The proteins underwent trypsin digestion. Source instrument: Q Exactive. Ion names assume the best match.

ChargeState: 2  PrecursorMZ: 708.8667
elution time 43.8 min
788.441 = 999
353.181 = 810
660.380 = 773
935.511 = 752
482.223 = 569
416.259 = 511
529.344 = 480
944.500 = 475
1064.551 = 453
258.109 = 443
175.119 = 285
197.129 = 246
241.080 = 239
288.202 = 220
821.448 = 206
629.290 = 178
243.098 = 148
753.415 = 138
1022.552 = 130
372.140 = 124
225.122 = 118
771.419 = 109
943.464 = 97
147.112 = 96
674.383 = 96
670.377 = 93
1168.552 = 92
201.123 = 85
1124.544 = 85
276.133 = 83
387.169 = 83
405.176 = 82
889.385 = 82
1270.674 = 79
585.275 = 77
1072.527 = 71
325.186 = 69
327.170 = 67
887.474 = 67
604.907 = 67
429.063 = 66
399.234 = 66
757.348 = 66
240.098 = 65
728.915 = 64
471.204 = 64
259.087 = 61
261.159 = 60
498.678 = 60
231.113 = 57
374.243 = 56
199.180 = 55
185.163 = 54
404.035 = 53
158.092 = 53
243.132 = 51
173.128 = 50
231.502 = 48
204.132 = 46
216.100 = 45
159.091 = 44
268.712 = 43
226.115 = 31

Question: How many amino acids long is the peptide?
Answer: The peptide has 11 residues.

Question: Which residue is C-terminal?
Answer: Arginine, symbol R.

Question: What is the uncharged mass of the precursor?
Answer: 1415.719 Da, from (m/z − 1.00728) × 2.

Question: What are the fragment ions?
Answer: y1-NH3 = 158.092, y1 = 175.119, a2 = 197.129, b2 = 225.122, QE-H2O internal = 240.098, QE internal = 258.109, FQ internal = 276.133, y2 = 288.202, a3 = 325.186, b3 = 353.181, y3-NH3 = 399.234, QEF internal = 405.176, y3 = 416.259, b4 = 482.223, y4 = 529.344, b5 = 629.290, y5 = 660.380, b6 = 757.348, y6-NH3 = 771.419, y6 = 788.441, y7 = 935.511, y8 = 1064.551

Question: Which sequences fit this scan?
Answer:
1) [Gln->pyro-Glu]-QIQEFQMIQIR - 0.99

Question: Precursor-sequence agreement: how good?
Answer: The error is -3.0 ppm, given a calculated m/z of 708.8688.